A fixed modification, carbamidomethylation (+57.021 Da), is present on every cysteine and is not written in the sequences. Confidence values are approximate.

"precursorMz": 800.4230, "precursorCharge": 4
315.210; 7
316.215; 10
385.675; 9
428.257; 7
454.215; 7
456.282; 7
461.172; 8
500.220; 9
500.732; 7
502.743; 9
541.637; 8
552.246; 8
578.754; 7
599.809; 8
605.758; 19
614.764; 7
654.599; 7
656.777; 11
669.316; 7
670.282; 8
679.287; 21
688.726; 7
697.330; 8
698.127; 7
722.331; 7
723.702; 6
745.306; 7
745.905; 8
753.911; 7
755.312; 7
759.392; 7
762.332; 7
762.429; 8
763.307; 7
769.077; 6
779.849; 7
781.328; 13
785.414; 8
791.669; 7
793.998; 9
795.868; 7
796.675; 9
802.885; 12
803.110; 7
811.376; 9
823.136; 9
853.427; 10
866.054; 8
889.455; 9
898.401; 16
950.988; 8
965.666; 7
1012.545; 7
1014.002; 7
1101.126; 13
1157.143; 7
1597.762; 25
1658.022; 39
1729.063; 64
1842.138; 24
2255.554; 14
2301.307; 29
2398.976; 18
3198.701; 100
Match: STQHDETVTNDEIAADLKEHVIKPVIPAK
How sure: probable, 90%
Alternative assignments: none found
Theoretical neutral mass: 3197.6568 Da; Error: +1.9 ppm; Share of listed intensity explained: 47%; Protein match: S-adenosylmethionine synthase 3 (METK3, Q9SJL8); Observed mass: 3197.663 Da
Assignments: y3 315.210; int. ADLK 428.257; b4 454.215; b11-H2O++ 605.758; b11++ 614.764; b12-H2O++ 670.282; b12++ 679.287; b7-H2O 781.328; y14++ 793.998; b8 898.401; y15 1658.022; y16 1729.063; y17 1842.138; y21 2301.307; prec 3198.701

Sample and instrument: Sample: Arabidopsis thaliana. Experimental condition: material: seedlings; time: 10 days; extract: anti-GFP immunoprecipitation. The peptides result from digestion with trypsin. MS/MS on timsTOF Pro, fragmentation by CID.